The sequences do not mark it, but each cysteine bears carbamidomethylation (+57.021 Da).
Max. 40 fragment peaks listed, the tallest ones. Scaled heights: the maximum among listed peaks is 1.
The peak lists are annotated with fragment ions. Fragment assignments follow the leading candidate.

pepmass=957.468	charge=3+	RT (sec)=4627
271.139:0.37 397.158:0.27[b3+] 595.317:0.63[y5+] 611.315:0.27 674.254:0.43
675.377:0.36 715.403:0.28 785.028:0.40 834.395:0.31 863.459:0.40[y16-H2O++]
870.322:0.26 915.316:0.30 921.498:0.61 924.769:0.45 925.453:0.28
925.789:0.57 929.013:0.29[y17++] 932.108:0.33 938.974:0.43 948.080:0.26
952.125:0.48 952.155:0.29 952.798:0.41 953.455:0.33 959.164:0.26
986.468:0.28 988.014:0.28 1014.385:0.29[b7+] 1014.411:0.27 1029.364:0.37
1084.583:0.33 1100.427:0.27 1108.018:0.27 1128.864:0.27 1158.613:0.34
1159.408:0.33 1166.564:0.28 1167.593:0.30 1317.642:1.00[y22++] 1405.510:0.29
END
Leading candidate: VHCCFYFISPFGHGLKPLDVAFMK
Chance of being right: 60%
Close rivals: other (40%)

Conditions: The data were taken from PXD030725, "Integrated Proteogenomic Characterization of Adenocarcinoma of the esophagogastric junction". Species sampled: Homo sapiens. Sample details: material: esophagogastric junction tissue. Protease for the digest: trypsin. Data acquired on autoflex.